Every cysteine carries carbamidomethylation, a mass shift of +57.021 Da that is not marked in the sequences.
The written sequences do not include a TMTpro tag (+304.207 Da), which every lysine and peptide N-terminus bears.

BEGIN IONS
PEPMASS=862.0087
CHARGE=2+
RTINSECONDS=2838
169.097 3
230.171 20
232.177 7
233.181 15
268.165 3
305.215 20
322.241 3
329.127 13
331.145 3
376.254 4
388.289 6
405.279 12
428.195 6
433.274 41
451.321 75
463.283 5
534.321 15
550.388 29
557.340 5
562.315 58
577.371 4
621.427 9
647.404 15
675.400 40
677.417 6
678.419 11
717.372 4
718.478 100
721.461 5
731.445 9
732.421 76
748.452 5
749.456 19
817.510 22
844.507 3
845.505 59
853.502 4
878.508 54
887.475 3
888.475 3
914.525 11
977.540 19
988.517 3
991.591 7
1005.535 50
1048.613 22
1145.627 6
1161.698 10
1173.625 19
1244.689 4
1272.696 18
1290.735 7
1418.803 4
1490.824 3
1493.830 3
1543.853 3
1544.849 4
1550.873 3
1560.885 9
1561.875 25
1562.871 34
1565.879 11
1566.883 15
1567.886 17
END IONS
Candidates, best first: {"QELGICPAVK": "99%"}
Mods: only the fixed ones; Elemental formula: C64[13C]14H133N15[15N]4O21S; Theoretical neutral mass: 1721.9995 Da; Mass error: +1.9 ppm; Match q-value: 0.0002; Protein match: Multifunctional protein CAD (CAD, P27708); Position in protein: 892-901; Protein's organism: Homo sapiens; Observed mass: 1722.003 Da; Order taken from the database: none
Assigned peaks: 718.478 (y4); 732.421 (b4); 451.321 (y1); 845.505 (b5); 562.315 (b2); 878.508 (y5); 1005.535 (b6); 433.274 (b1); 675.400 (b3); 550.388 (y2); 817.510 (a5); 1048.613 (y7); 305.215 (tag ion); 1173.625 (b8); 977.540 (a6); 1272.696 (b9); 647.404 (a3); 534.321 (a2); 329.127 (internal-CPA); 405.279 (a1); 1161.698 (y8); 621.427 (y3); 1290.735 (y9); 991.591 (y6); 428.195 (internal-GICP); 1145.627 (a8); 853.502 (prec-NH3^2+); 988.517 (b6-NH3); 268.165 (internal-PAV); 169.097 (internal-PA); 331.145 (internal-GIC)

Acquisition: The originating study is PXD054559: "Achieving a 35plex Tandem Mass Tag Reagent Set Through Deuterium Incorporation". The sample material stems from Homo sapiens. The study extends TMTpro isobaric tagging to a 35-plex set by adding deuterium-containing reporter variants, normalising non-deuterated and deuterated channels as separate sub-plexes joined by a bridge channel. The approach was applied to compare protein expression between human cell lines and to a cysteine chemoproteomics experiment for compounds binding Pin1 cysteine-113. Conditions of this sample: material: cells. The proteins underwent trypsin digestion. Fragmentation was carried out by HCD.